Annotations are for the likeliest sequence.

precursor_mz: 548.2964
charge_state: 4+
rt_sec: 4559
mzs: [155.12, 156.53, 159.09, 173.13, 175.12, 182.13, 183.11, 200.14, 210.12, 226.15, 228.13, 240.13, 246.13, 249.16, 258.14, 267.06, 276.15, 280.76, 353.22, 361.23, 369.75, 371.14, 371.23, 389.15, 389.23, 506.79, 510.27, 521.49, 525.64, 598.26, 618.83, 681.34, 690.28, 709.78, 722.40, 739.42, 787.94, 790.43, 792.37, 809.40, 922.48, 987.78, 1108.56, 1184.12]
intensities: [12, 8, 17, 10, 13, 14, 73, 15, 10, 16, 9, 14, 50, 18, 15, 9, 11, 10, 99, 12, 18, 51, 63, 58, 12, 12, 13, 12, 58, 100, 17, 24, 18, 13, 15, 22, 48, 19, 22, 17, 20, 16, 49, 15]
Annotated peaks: 276.15 is y2 +EK, 389.23 is y3 +L, 681.34 is y5 +EY, 809.40 is y6 +Q, 922.48 is y7 +I, 1108.56 is y8 +W, 618.83 is y9 2+ +K, 739.42 is y11 2+ +KL, 787.94 is y12 2+ +P, 525.64 is y12 3+, 228.13 is b2 +QV, 258.14 is y2-H2O, 371.23 is y3-H2O, 792.37 is y6-NH3, 210.12 is b2-H2O, 371.14 is b3-NH3, 598.26 is b5-H2O, 200.14 is a2, 226.15 is internal PK, 389.15 is internal C(cam)ID, 159.09 is imm W
Assignment: QVC(cam)IDPKLKWIQEYLEK
Posterior probability: 99%
Mods: carbamidomethylation on C3
Monoisotopic mass: 2189.1555 Da
Precursor mass error: +0.5 ppm
Explained intensity: 57%
Bonds covered: 10 of 16
Protein's organism: Homo sapiens
Neutral mass: 2189.156 Da
Residues the ladder does not order: Q1-V2, C3-D5, K7-L8, E13-Y14, E16-K17

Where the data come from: Species sampled: Homo sapiens. Digestion was done with trypsin. Acquired with HCD fragmentation.